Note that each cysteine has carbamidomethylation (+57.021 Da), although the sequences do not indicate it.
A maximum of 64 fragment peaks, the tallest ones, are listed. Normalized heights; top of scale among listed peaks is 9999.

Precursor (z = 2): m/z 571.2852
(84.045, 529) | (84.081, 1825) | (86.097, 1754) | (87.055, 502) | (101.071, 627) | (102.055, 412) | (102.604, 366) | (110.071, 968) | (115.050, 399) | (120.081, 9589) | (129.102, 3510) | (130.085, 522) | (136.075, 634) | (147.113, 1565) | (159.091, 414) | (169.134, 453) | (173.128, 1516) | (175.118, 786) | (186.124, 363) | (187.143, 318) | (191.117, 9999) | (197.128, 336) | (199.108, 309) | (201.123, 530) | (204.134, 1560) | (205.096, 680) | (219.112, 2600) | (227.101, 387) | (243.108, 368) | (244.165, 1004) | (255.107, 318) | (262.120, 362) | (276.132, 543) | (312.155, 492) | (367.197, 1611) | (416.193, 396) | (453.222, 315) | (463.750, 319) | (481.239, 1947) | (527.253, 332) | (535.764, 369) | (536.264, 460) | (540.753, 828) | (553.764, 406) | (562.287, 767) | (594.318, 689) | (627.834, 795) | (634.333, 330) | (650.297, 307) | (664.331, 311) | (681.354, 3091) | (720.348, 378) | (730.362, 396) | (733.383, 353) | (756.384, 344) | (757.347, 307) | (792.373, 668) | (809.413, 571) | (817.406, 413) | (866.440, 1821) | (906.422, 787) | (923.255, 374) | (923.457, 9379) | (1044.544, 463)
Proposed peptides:
1) AFGGQSINYGK: 0.99
Mods: none | Molecular formula: C51H76N14O16 | Calculated mass: 1140.5564 Da | Precursor mass error: -0.5 ppm | Matched intensity: 81% | Observed mass: 1140.556 Da
Interpreted peaks:
- y1, 147.113
- y2, 204.134
- y3, 367.197
- y4, 481.239
- y5, 594.318
- y6, 681.354
- y7, 809.413
- y8, 866.440
- y9, 923.457
- y10^2, 535.764
- b2, 219.112
- b3, 276.132
- y1-18, 129.102
- y1-17, 130.085
- y2-18, 186.124
- y6-17, 664.331
- y9-17, 906.422
- y9-18^2, 453.222
- y10-17^2, 527.253
- a2, 191.117
- GG internal, 115.050
- SI-28 internal, 173.128
- SI internal, 201.123
- FG internal, 205.096
- GGQ internal, 243.108
- FGG internal, 262.120
- Imm-Q-17, 84.045
- Imm-K-17, 84.081
- Imm-L/I, 86.097
- Imm-N, 87.055
- Imm-Q, 101.071
- Imm-F, 120.081
- Imm-Y, 136.075
- y10^2+i, 536.264

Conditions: The proteins were cleaved with trypsin. How were the spectra acquired? On Q Exactive HF, using HCD.